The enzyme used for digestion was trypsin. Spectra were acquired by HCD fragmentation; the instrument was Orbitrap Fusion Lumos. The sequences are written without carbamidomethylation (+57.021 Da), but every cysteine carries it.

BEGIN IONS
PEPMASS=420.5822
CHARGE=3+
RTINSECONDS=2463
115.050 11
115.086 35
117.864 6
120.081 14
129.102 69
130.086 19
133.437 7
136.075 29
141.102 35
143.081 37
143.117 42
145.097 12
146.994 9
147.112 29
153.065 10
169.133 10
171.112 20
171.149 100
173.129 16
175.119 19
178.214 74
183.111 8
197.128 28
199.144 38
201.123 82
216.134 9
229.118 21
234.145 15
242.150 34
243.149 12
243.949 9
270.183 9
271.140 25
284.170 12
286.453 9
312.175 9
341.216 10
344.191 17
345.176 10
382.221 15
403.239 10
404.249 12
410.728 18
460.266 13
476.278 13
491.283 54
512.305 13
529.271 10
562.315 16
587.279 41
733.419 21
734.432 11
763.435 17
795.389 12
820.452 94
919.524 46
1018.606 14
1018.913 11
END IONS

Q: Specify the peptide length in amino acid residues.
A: Residue count: 12.

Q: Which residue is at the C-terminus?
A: The residue is lysine (K).

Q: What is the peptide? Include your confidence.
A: AAVVVSK(+114.04)SGSLK
P(correct): 98%

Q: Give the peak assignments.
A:
| m/z | ion |
|---|---|
| 115.086 | a2+ |
| 129.102 | y1-H2O+ |
| 130.086 | y1-NH3+ |
| 143.081 | b2+ |
| 147.112 | y1+ |
| 242.150 | b3+ |
| 270.183 | internal AVV |
| 341.216 | b4+ |
| 345.176 | internal SGSL |
| 404.249 | y4+ |
| 410.728 | y7++ |
| 460.266 | y8++ |
| 491.283 | y5+ |
| 733.419 | y6+ |
| 820.452 | y7+ |
| 919.524 | y8+ |